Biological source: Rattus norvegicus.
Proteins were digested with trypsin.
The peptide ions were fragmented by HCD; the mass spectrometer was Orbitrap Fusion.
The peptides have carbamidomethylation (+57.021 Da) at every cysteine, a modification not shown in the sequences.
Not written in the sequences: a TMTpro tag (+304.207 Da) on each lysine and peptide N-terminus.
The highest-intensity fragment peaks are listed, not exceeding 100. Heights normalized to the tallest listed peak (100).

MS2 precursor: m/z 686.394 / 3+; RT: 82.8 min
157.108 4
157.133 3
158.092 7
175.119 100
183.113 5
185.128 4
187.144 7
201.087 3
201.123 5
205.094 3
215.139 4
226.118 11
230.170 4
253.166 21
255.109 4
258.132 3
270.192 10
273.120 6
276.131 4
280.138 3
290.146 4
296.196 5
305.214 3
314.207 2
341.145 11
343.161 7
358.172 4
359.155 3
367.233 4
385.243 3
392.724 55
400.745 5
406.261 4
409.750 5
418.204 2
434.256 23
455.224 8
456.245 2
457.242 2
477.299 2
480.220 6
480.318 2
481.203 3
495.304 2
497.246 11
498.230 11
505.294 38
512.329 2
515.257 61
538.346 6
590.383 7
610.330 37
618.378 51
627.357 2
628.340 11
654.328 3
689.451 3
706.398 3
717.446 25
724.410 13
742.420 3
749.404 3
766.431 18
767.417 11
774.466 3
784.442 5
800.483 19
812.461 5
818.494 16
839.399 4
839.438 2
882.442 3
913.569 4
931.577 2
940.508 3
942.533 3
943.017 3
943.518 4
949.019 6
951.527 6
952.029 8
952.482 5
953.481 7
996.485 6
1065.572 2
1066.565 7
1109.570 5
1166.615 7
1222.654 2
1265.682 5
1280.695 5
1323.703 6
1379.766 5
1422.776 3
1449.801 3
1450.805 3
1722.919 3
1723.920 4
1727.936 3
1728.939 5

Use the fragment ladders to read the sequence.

Taking the precursor at m/z 686.394 with its charge of 3+, we get a neutral mass of 2056.160 Da.

Take water plus a proton (19.018) as the start and read the y series from the C-terminus:
y1 175.119: +156.101 = R
y2 290.146: +115.027 = D
y3 418.204: +128.058 = Q
y4 515.257: +97.053 = P
y6 784.442: +269.185 = maybe L/I + R; order not shown
Whole peptide (MH+) minus the last y ion: 1272.73 = a gap (residues unknown)

Beginning at a proton (1.007), read the b ions from the N-terminus:
b1 434.256: +433.249 = E with the terminal +304.21
b2 505.294: +71.038 = A
b3 618.378: +113.084 = L/I
b4 717.446: +99.068 = V
b5 818.494: +101.048 = T
b6 931.577: +113.083 = L/I

Given the precursor mass, the b ion at 931.577 and the y ion at 784.442 break bonds that are 342.16 apart: a gap (residues unknown)

Combined: EALVTL{342.16}{269.185}PQDR. These steps give only the mass of each gap. L stands for leucine or isoleucine, which have the same mass.

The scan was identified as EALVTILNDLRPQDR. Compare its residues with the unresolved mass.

Gap 342.16 -> LND (342.154)
Gap 269.185 -> LR (269.185)
Calculated mass 2056.160 Da; observed 2056.160 Da.

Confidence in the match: 0.99
Annotated peaks: 157.108: y1-H2O+ | 157.133: int AL-CO | 158.092: y1-NH3+ | 175.119: y1+ | 183.113: int VT-H2O | 185.128: int AL | 187.144: int TI-CO | 201.123: int VT | 215.139: int TI | 226.118: int PQ | 258.132: y4++ | 270.192: int LR | 273.120: y2-NH3+ | 290.146: y2+ | 296.196: int LVT-H2O | 305.214: cleaved tag | 314.207: int LVT | 341.145: int PQD | 343.161: int LND | 385.243: int ALVT | 392.724: y6++ | 406.261: a1+ | 418.204: y3+ | 434.256: b1+ | 456.245: int ILND | 477.299: a2+ | 495.304: int LRPQ | 497.246: y4-H2O+ | 498.230: y4-NH3+ | 505.294: b2+ | 515.257: y4+ | 590.383: a3+ | 618.378: b3+ | 654.328: y5-NH3+ | 689.451: a4+ | 717.446: b4+ | 766.431: y6-H2O+ | 767.417: y6-NH3+ | 784.442: y6+ | 800.483: b5-H2O+ | 812.461: y14++ | 818.494: b5+ | 882.442: y7-NH3+ | 913.569: b6-H2O+ | 931.577: b6+ | 996.485: y8-NH3+ | 1109.570: y9-NH3+ | 1222.654: y10-NH3+ | 1323.703: y11-NH3+ | 1422.776: y12-NH3+